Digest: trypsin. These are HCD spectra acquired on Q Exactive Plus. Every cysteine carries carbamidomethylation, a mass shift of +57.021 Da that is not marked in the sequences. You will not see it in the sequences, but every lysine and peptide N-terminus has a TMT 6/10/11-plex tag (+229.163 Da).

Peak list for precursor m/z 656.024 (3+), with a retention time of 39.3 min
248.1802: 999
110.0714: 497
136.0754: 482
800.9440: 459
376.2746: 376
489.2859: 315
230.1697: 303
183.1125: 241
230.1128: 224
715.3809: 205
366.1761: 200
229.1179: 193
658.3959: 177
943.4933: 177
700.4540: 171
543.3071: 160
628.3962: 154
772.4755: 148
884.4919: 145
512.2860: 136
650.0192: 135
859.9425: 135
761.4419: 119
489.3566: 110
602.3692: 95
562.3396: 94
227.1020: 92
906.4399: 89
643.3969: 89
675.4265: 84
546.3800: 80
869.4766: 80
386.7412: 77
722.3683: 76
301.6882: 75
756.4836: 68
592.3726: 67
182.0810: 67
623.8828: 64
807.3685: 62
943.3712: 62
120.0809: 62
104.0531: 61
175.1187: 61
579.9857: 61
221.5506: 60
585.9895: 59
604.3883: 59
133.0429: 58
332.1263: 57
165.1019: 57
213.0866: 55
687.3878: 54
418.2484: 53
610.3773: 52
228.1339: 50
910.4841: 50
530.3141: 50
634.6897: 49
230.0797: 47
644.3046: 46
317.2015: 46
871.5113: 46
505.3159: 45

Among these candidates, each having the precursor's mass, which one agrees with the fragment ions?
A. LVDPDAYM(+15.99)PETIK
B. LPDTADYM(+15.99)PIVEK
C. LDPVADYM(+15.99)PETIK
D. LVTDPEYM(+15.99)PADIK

LVTDPEYM(+15.99)PADIK (D). b and y ions matched: 2 for A, 3 for B, 2 for C and 8 for D.

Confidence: near certain
Explained peaks: 104.0531: imm M; 136.0754: imm Y; 230.1697: cleaved tag; 376.2746: y1; 386.7412: y5++; 489.3566: y2; 604.3883: y3; 634.6897: parent-CH4SO+++; 650.0192: parent-H2O+++; 658.3959: b4; 675.4265: y4; 772.4755: y5; 884.4919: b6